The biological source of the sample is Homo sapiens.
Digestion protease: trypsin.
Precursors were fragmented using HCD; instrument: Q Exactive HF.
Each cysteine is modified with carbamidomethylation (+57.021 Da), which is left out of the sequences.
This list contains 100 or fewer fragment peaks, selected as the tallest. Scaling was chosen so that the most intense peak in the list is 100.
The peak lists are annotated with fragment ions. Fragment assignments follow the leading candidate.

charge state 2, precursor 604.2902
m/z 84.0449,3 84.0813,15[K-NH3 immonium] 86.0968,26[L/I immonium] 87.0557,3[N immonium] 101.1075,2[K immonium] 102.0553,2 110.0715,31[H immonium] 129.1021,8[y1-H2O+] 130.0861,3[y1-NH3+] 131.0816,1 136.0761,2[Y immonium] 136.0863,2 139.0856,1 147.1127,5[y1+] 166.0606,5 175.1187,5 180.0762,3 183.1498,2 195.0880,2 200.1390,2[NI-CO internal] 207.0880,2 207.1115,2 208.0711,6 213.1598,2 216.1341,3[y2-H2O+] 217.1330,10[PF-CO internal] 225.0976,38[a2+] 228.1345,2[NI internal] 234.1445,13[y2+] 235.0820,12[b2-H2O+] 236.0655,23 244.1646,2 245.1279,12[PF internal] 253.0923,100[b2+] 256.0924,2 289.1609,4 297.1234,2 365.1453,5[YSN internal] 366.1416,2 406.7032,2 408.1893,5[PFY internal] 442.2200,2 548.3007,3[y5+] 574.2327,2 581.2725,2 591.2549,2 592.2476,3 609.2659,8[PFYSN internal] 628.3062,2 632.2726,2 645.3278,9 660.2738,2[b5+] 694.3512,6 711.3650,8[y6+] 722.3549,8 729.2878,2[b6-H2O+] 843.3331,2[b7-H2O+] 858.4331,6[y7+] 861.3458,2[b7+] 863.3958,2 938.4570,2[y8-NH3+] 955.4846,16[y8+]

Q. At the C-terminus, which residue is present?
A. That is lysine (K).

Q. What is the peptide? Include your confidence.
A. DHPFYSNISK (prob. 0.99)

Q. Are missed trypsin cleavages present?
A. None.

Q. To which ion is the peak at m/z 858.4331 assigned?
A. That peak, m/z 858.4331, is y7+: the last 7 residues (FYSNISK), charge 1+.

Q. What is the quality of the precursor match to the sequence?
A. Taking 604.2907 as the calculated m/z, the error equals -0.9 ppm.

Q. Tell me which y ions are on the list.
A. y1, y2, y5, y6, y7 and y8.